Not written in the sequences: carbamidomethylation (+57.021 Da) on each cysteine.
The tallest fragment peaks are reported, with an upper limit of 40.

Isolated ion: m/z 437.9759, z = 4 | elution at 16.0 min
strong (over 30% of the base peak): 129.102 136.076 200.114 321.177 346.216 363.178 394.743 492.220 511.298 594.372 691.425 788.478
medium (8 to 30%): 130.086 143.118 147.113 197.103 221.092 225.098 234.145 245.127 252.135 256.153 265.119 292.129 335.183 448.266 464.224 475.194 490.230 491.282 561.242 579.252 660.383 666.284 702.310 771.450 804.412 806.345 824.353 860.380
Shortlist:
1) [+43.0058]-RYESSASHPPPRPPK (confidence 99%)
PTMs: carbamylation on the N-terminus; Matched intensity: 72%; Bonds covered: 10 of 14; Taxon: Homo sapiens; Residues whose order the peaks leave open: A6-S7, P11-P14
Fragment annotation:
y1-H2O+	129.102
y1-NH3+	130.086
Y immonium	136.076
y1+	147.113
internal SH-CO	197.103
b1+	200.114
internal SH	225.098
a2+	335.183
y6++	346.216
b2+	363.178
y7++	394.743
internal PPPR	448.266
a3+	464.224
b3-NH3+	475.194
b3+	492.220
b4-H2O+	561.242
b4+	579.252
y5+	594.372
b5+	666.284
y6+	691.425
y7-NH3+	771.450
y7+	788.478
b7-H2O+	806.345
b7+	824.353

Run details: The sample analysed here came from Homo sapiens. Peptides were generated by digestion with trypsin. Note that fragmentation was by HCD.